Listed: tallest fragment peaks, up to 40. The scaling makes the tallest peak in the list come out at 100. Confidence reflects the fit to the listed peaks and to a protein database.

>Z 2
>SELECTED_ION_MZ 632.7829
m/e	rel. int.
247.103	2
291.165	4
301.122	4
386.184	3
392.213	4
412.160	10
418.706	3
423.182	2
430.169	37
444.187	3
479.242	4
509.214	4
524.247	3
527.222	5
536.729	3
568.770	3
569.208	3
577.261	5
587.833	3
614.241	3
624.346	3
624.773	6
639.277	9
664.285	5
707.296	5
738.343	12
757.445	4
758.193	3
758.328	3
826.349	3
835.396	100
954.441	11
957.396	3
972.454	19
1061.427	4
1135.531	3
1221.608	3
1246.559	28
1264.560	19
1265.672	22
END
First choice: EYHPVC(+57.02)STSGK
Est. probability: 0.99
Mods: carbamidomethylation on C6
Elemental formula: C53H81N15O19S
Precursor error: -3.3 ppm
Matched intensity: 67%
Backbone bonds with an ion: 9 of 10
Taxon: Mus musculus
Neutral mass: 1263.551 Da
Residues whose order the peaks leave open: G10-K11
Peaks accounted for: 835.396: y8, 430.169: b3, 972.454: y9, 1264.560: prec, 738.343: y7, 954.441: y9-H2O, 412.160: b3-H2O, 639.277: y6, 527.222: b4, 291.165: y3, 392.213: y4, 509.214: b4-H2O, 1061.427: b9, 479.242: y5, 444.187: int PVC(+57.02)S, 1135.531: y10

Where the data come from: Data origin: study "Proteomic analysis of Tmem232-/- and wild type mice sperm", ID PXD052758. Sample from Mus musculus. Experimental condition: material: sperm from caudal epididymis; time: 8 weeks old; multiplexed genotypes: Tmem232 knockout and wild type. Proteolytic enzyme: trypsin. The instrument in this experiment was timsTOF Pro. Where isotope peaks gave a fragment's charge, it was converted to its singly charged m/z.